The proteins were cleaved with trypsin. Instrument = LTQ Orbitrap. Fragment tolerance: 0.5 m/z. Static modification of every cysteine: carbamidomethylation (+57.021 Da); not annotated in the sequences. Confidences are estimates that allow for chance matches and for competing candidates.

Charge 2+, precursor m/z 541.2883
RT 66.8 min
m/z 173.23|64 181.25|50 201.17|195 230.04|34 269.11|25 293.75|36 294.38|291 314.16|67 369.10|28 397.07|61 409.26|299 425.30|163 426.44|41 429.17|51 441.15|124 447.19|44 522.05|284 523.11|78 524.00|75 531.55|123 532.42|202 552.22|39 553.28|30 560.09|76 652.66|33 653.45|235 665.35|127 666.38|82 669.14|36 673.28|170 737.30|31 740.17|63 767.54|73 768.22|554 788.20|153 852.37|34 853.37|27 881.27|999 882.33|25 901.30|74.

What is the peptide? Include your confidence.
AEIDMLDIR(+6) (prob. 0.99)

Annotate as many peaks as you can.
181.25 = y1 +R(+6), 294.38 = y2 +I, 409.26 = y3 +D, 522.05 = y4 +L, 653.45 = y5 +M, 768.22 = y6 +D, 881.27 = y7 +I, 441.15 = y7(2+), 201.17 = b2 +AE, 314.16 = b3 +I, 429.17 = b4 +D, 560.09 = b5 +M, 673.28 = b6 +L, 788.20 = b7 +D, 901.30 = b8 +I, 173.23 = a2, 532.42 = precursor-18(2+), 523.11 = y4 iso1, 882.33 = y7 iso1

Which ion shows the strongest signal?
Ion: y7. m/z: 881.27. Corresponds to the last 7 residues (IDMLDIR), charge 1+.

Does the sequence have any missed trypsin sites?
Missed sites: 0.

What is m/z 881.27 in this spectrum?
Ion y7 is the peak at m/z 881.27: the last 7 residues (IDMLDIR), charge 1+.

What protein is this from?
Annexin A4 (Anxa4, P97429), residues 276 to 284.